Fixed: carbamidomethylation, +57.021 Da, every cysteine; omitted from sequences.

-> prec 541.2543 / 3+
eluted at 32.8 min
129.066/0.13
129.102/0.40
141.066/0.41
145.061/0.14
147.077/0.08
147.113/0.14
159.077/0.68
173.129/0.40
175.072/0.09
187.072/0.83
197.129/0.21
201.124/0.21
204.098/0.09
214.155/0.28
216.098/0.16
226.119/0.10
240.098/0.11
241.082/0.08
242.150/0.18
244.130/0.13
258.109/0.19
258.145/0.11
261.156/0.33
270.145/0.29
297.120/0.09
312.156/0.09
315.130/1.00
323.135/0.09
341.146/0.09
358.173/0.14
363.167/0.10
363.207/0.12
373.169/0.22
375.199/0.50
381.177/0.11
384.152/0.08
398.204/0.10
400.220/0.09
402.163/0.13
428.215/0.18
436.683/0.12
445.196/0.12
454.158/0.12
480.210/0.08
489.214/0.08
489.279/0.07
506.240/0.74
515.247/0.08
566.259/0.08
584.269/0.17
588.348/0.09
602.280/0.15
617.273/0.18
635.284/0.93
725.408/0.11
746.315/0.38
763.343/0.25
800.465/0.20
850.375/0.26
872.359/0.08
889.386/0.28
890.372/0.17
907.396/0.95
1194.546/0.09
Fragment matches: 129.102 = y1-H2O, 145.061 = GS internal, 147.077 = SS-CO internal, 147.113 = y1, 159.077 = a2, 173.129 = IS-CO internal, 175.072 = SS internal, 187.072 = b2, 201.124 = IS internal, 214.155 = QI-CO internal, 216.098 = SQ internal, 240.098 = EQ-H2O internal, 242.150 = QI internal, 244.130 = y2-NH3, 258.109 = EQ internal, 258.145 = SIG internal, 261.156 = y2, 297.120 = b3-H2O, 315.130 = b3, 358.173 = y3-NH3, 373.169 = y6-H2O++, 375.199 = y3, 400.220 = a4, 402.163 = GSQE internal, 428.215 = b4, 445.196 = y8-H2O++, 489.214 = y4-NH3, 506.240 = y4, 515.247 = b5, 584.269 = b6-H2O, 602.280 = b6, 617.273 = y5-H2O, 635.284 = y5, 746.315 = y6-NH3, 763.343 = y6, 850.375 = y7, 889.386 = y8-H2O, 890.372 = y8-NH3, 907.396 = y8, 1194.546 = y11
Ranked matches:
1. GEQISSIGSQEMNNK - very strong
Modifications: none; Calculated monoisotopic mass: 1620.7413 Da; Share of listed intensity explained: 79%; Backbone bonds with an ion: 13 of 14; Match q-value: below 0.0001; Source protein: L-asparagine amidohydrolase (ansA, A0AA86AQI4); Protein positions: 70-84; Precursor neutral mass: 1620.741 Da; Residues whose order the peaks leave open: G1-E2

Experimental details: Species in the dataset: Sulfurospirillum multivorans and Sulfurospirillum cavolei NBRC 109482. Conditions of this sample: material: cells; extract: crude extract, short SDS gel cleanup. Digestion enzyme: trypsin. The instrument in this experiment was Orbitrap Fusion; ions were fragmented by HCD.